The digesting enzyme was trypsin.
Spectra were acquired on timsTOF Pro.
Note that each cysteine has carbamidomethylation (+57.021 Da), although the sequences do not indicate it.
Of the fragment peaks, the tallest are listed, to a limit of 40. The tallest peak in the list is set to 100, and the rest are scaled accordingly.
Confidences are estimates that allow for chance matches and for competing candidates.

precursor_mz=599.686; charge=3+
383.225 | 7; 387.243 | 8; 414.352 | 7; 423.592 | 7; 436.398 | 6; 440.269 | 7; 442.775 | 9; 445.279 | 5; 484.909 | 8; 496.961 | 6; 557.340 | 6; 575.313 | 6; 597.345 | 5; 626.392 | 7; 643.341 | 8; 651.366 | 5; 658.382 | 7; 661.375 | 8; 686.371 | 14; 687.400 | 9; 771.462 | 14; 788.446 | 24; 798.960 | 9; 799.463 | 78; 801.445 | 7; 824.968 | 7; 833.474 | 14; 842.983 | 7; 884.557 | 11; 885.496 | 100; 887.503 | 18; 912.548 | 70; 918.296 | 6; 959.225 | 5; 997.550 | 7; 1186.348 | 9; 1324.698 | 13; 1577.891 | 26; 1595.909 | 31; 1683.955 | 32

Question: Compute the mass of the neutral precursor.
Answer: It comes to 1796.036 Da, via (m/z − 1.00728) × 3.

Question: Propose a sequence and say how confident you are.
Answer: ISSIRELLPTLEQVAK, probability 0.99

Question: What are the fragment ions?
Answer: b4-H2O (383.225), y4 (445.279), b5 (557.340), a6 (658.382), b6 (686.371), y6 (687.400), y7 (788.446), y14(2+) (798.960), b7 (799.463), y15-H2O(2+) (833.474), a8 (884.557), y8 (885.496), b8 (912.548), y15 (1683.955)

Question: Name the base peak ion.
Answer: That's y8 at m/z 885.496, in other words the last 8 residues (PTLEQVAK), charge 1+.

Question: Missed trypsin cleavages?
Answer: Yes, 1; the enzyme did not cut after R5.

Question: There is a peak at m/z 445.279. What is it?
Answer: That's y4 at m/z 445.279, in other words the last 4 residues (QVAK), charge 1+.